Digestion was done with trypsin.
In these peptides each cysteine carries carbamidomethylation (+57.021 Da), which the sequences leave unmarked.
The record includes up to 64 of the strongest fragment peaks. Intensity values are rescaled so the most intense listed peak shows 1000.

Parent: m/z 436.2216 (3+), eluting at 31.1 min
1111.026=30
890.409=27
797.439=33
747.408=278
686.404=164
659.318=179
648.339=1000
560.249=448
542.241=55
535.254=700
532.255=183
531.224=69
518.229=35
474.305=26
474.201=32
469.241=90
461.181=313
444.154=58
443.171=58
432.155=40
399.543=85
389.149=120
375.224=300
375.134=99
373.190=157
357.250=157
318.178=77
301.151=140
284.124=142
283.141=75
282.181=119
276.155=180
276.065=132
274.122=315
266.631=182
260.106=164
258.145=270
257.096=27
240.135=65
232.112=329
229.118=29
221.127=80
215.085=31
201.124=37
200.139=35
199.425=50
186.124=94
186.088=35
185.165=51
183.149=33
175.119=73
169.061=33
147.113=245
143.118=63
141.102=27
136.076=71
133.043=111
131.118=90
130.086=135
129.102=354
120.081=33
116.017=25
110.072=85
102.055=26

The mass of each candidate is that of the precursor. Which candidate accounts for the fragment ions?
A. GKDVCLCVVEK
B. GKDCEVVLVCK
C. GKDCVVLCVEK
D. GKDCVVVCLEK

Which one? C, GKDCVVLCVEK.

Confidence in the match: 99%
Annotation:
m/z 102.055: immonium E
m/z 129.102: y1-H2O
m/z 130.086: y1-NH3
m/z 133.043: immonium C(cam)
m/z 147.113: y1
m/z 186.124: b2
m/z 201.124: VE-CO internal
m/z 229.118: VE internal
m/z 232.112: CV-CO internal
m/z 258.145: y2-H2O
m/z 260.106: CV internal
m/z 274.122: LC internal
m/z 276.065: DC internal
m/z 276.155: y2
m/z 283.141: b3-H2O
m/z 284.124: b3-NH3
m/z 301.151: b3
m/z 373.190: VLC internal
m/z 375.134: DCV internal
m/z 375.224: y3
m/z 389.149: CVE internal
m/z 443.171: b4-H2O
m/z 444.154: b4-NH3
m/z 461.181: b4
m/z 474.201: DCVV internal
m/z 518.229: y4-NH3
m/z 532.255: a5
m/z 535.254: y4
m/z 542.241: b5-H2O
m/z 560.249: b5
m/z 648.339: y5
m/z 659.318: b6
m/z 747.408: y6